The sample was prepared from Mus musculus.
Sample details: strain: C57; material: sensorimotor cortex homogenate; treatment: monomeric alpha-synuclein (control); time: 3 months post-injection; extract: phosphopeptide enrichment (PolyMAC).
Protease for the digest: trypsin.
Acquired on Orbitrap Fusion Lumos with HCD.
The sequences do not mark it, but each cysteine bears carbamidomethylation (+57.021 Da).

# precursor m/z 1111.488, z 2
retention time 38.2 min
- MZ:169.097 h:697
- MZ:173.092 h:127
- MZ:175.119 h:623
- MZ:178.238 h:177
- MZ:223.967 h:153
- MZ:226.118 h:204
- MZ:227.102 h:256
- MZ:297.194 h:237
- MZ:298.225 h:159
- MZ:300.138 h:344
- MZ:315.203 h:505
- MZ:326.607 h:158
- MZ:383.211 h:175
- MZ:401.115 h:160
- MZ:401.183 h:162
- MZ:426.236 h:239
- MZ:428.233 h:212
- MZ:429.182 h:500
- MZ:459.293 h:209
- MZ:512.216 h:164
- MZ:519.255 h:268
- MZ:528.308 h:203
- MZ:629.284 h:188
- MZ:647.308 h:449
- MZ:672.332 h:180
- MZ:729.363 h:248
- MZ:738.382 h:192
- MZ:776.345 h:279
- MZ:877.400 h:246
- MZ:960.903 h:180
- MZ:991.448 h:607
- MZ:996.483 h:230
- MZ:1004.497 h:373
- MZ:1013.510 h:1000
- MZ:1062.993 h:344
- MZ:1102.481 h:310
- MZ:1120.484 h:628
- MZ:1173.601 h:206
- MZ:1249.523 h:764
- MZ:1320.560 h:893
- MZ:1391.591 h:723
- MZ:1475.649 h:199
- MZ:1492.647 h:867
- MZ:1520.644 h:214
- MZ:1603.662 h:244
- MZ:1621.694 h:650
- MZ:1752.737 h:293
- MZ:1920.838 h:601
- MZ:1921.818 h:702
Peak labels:
m/z 175.119: y1 +R
m/z 519.255: y4 +SQE
m/z 647.308: y5 +Q
m/z 776.345: y6 +E
m/z 877.400: y7 +T
m/z 991.448: y8 +N
m/z 1120.484: y9 +E
m/z 1249.523: y10 +E
m/z 1320.560: y11 +A
m/z 1391.591: y12 +A
m/z 1492.647: y13 +T
m/z 1621.694: y14 +E
m/z 1752.737: y15 +M
m/z 1920.838: y17 +PA
m/z 960.903: y17²⁺
m/z 1102.481: b10
m/z 1475.649: y13-NH3
m/z 1603.662: y14-H2O
m/z 169.097: int(PA)
m/z 173.092: int(TA)
m/z 297.194: int(KPA)
m/z 300.138: int(PAM)
m/z 428.233: int(KPAM)
m/z 429.182: int(PAME)
Putative peptide: [+42.0106]-MKPAMETAAEENTEQSQER
Estimated probability: 0.98
PTMs: acetylation on the N-terminus
Chemical formula: C88H144N26O37S2
Explained intensity: 62%
Bond coverage: 14 of 18
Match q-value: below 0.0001
Protein match: Neuronal membrane glycoprotein M6-b (Gpm6b, P35803)
Protein positions: 1-19
Organism: Mus musculus
Observed mass: 2220.961 Da